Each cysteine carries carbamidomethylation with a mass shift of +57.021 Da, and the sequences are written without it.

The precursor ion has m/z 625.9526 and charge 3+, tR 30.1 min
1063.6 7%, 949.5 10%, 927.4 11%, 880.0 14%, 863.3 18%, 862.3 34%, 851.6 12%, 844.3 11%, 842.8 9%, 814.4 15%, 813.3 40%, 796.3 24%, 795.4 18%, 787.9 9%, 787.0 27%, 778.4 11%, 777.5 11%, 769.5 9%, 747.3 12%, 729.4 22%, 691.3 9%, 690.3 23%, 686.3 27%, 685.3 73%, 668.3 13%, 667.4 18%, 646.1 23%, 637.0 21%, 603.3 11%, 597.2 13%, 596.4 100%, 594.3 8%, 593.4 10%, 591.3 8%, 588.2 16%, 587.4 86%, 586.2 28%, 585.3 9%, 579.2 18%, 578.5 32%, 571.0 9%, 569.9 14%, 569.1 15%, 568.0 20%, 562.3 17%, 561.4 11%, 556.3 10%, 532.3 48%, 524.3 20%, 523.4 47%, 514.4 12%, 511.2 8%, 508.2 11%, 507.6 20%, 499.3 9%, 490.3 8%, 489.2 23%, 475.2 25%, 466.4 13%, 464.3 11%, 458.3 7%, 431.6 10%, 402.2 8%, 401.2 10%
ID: VGEN(deam)GQVQNSN(deam)GSNSNLR, 85%
Modifications: deamidation on N4 and deamidation on N11
Calculated mass: 1874.8355 Da
Error: +0.3 ppm
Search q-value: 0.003
From protein: DUF1410 domain-containing protein (mhp446, Q600K9)
Position in protein: 1144-1161
Taxon: Mesomycoplasma hyopneumoniae
Order not fixed by the main ion series: V1-G5, N16-R18
Marked peaks: y(11)++ at 596.4, b(7) at 685.3, y(10)++ at 532.3, b(8) at 813.3, y(8) at 862.3, b(6) at 586.2, b(7) isotope at 686.3, y(9)++ at 475.2, b(8)-NH3 or y(15)++ at 796.3, y(6) at 690.3, y(4) at 489.2, b(10)++ at 507.6, y(8) isotope at 863.3, b(8) isotope at 814.4, b(17)++ or y(16)-H2O++ at 851.6, y(7) at 747.3, b(9)++ at 464.3, b(9) at 927.4, y(8)-H2O at 844.3, y(5) at 603.3, y(9) at 949.5, y(6) isotope at 691.3, y(3) at 402.2, y(4) isotope at 490.3, y(10) at 1063.6, b(5) at 458.3

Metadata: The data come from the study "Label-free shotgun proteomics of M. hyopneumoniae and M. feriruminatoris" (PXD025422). Organisms in this study: Mesomycoplasma hyopneumoniae 232 and Mycoplasma feriruminatoris. Sample conditions: strain: 232; material: cells; medium: Hayflick medium without glucose with 0.5% sodium pyruvate; time: 48 h growth. The peptides result from digestion with trypsin. Instrument: LTQ Orbitrap Velos (fragmentation by CID). Low-resolution MS/MS; allow 0.5 m/z on fragment masses.